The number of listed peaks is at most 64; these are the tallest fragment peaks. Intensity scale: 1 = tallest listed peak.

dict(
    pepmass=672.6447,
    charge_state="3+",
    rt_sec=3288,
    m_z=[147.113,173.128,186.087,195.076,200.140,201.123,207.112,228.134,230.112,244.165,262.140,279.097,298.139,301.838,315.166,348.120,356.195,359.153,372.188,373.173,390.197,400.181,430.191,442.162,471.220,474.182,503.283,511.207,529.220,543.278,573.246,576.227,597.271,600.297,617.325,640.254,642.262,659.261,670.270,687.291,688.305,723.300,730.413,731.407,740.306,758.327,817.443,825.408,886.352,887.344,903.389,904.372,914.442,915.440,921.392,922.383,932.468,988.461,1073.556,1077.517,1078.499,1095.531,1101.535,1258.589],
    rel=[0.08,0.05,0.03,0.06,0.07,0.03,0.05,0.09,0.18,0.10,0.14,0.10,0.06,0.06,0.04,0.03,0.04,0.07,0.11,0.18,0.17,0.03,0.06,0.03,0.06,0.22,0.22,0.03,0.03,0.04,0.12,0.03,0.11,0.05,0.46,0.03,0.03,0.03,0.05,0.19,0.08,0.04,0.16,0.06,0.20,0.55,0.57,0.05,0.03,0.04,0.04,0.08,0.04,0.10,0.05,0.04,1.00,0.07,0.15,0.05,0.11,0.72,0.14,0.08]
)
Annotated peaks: 147.113 (y1 +K), 262.140 (y2 +D), 390.197 (y3 +Q), 503.283 (y4 +L), 617.325 (y5 +N), 730.413 (y6 +L), 817.443 (y7 +S), 932.468 (y8 +D), 1095.531 (y9 +Y), 1258.589 (y10 +Y), 230.112 (b2 +TQ), 359.153 (b3 +E), 474.182 (b4 +D), 573.246 (b5 +V), 687.291 (b6 +N), 758.327 (b7 +A), 921.392 (b8 +Y), 372.188 (y3-H2O), 373.173 (y3-NH3), 600.297 (y5-NH3), 914.442 (y8-H2O), 915.440 (y8-NH3), 1077.517 (y9-H2O), 1078.499 (y9-NH3), 670.270 (b6-NH3), 903.389 (b8-H2O), 904.372 (b8-NH3), 173.128 (internal SL-CO), 186.087 (internal NA), 200.140 (internal LN-CO), 201.123 (internal SL), 228.134 (internal LN), 279.097 (internal YD), 315.166 (internal SLN), 356.195 (internal NLQ), 400.181 (internal DVNA), 430.191 (internal DSLN), 442.162 (internal YYD), 471.220 (internal NLQD)
Possible peptides:
* TQEDVNAYYDSLNLQDK (almost certain, 99%)
Calculated monoisotopic mass: 2014.9120 Da; Precursor error: +0.1 ppm; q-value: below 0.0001; Protein: PPG1 (ppg1, Q9P3Y6); Protein positions: 86-102

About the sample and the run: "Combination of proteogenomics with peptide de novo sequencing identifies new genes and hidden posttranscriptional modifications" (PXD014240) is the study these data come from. Organism of origin: Sordaria macrospora. The sample: strain: R19027 (wild type); genotype: wild type; genome: PRJNA391581; material: mycelium; time: 7 days; medium: BMM liquid medium; method: trypsin digestion, pH 8. The sample was digested using trypsin.